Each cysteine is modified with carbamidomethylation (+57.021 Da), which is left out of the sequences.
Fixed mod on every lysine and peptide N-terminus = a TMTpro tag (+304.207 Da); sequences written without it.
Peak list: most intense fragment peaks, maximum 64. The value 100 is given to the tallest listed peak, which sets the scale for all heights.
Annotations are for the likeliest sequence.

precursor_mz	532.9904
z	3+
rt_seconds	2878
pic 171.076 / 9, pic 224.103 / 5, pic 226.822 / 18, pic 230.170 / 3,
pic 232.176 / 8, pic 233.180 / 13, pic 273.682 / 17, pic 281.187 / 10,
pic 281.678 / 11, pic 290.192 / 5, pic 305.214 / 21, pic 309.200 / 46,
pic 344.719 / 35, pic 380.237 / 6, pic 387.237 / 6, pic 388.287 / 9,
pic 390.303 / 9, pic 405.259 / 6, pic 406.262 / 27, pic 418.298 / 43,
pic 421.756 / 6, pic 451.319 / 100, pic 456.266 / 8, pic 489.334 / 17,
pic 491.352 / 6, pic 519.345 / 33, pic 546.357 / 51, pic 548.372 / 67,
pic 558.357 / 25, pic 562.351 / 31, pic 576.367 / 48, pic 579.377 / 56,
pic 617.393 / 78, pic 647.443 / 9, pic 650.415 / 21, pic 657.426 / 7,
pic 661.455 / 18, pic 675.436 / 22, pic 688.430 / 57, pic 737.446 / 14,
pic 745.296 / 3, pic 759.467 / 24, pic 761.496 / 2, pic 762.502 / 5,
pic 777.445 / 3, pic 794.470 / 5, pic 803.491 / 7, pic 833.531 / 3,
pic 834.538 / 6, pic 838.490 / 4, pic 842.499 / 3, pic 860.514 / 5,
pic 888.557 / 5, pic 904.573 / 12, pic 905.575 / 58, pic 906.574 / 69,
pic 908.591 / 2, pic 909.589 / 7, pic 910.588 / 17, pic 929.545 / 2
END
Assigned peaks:
* 451.319 = y1 +K
* 579.377 = y2 +Q
* 290.192 = y2++
* 650.415 = y3 +A
* 737.446 = y4 +S
* 838.490 = y5 +T
* 418.298 = b1 +L
* 546.357 = b2 +Q
* 617.393 = b3 +A
* 688.430 = b4 +A
* 759.467 = b5 +A
* 860.514 = b6 +T
* 562.351 = y2-NH3
* 281.678 = y2-NH3++
* 842.499 = b6-H2O
* 390.303 = a1
* 305.214 = whole tag
Possible peptides:
* LQAAATSAQK: confident, 99%
Modified residues: only the fixed ones; Molecular formula: C57[13C]14H123N15[15N]4O21; Theoretical neutral mass: 1595.9492 Da; Precursor mass error: +0.1 ppm; Matched intensity: 44%; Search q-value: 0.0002; Neutral mass: 1595.949 Da; Order not shown by the fragments: none

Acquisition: Digestion of the proteins employed trypsin. Instrument: Orbitrap Fusion Lumos.